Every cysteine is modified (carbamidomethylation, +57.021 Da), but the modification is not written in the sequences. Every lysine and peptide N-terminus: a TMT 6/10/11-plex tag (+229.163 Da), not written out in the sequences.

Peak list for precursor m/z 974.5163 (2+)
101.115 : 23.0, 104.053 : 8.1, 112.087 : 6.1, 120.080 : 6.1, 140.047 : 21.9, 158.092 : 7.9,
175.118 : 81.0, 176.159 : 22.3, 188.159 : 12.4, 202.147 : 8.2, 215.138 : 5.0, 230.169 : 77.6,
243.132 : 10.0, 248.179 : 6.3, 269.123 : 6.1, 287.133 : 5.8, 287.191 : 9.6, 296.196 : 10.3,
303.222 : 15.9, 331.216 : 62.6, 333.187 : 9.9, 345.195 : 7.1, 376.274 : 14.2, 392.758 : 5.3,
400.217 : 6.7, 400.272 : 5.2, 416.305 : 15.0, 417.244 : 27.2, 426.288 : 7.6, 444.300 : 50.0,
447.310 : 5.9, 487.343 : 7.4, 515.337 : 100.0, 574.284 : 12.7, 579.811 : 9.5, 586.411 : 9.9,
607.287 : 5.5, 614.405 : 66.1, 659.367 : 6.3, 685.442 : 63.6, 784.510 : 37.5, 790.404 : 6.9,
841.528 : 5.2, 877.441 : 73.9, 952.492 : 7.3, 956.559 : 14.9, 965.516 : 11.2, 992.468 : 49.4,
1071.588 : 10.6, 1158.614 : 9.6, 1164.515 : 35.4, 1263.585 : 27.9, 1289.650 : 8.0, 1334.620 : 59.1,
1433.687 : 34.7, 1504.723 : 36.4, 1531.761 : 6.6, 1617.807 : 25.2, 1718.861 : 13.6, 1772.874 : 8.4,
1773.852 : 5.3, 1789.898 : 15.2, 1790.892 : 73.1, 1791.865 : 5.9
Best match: TLAVAVGDDSMLELER
Estimated confidence: 0.99
Molecular formula: C80[13C]4H143N20[15N]O29S
Calculated mass: 1947.0186 Da
Precursor mass error: -0.3 ppm
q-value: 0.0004
Residues whose order the peaks leave open: L12-E13, L14-E15
Peaks accounted for: 104.053 = imm. M; 112.087 = imm. R-17; 158.092 = y1-17; 175.118 = y1; 215.138 = int. LE-28; 230.169 = intact tag; 243.132 = int. LE; 287.133 = y2-17; 303.222 = a1; 331.216 = b1; 400.217 = y3-17; 416.305 = a2; 417.244 = y3; 426.288 = b2-18; 444.300 = b2; 487.343 = a3; 515.337 = b3; 586.411 = a4; 614.405 = b4; 659.367 = y5; 685.442 = b5; 784.510 = b6; 790.404 = y6; 841.528 = b7; 877.441 = y7; 956.559 = b8; 965.516 = precursor-18^2; 992.468 = y8; 1071.588 = b9; 1158.614 = b10; 1164.515 = y10; 1263.585 = y11; 1289.650 = b11; 1334.620 = y12; 1433.687 = y13; 1504.723 = y14; 1617.807 = y15

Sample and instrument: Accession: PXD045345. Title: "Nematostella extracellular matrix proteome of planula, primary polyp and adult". The sample originates from Nematostella vectensis. Experimental condition: material: decellularized mesoglea (extracellular matrix). Protease used: trypsin. Instrument for these spectra: Q Exactive.